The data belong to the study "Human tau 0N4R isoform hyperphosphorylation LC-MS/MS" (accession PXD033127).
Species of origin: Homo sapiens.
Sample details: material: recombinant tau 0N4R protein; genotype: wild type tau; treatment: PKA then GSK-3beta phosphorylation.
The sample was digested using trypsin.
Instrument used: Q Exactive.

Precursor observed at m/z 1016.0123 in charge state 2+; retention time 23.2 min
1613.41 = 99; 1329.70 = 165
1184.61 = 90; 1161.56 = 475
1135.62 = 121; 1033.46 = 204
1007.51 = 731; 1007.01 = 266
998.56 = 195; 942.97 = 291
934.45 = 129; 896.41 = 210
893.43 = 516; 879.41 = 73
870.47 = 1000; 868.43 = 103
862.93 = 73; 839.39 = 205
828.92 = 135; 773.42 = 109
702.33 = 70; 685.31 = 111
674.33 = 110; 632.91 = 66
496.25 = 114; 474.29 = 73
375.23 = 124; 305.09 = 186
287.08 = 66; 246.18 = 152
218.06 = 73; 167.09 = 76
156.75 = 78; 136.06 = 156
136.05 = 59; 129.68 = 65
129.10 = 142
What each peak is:
129.10	y1-H2O
218.06	b2
246.18	y2
287.08	b3-H2O
305.09	b3
375.23	y3
474.29	y4
496.25	internal PGGGQV
674.33	a7
685.31	b7-NH3
702.33	b7
773.42	y8
828.92	b16++
870.47	y9
893.43	b17++
896.41	b8
934.45	b18-NH3++
942.97	b18++
998.56	y10
1007.01	p-H2O++
1007.51	p-NH3++
1033.46	b9
1135.62	y11
1161.56	b10
1329.70	y12
Sequence: C(+57.02)GSLGNIH(+57.02)HKPGGGQVEVK
Probability: 0.70
Observed mass: 2030.010 Da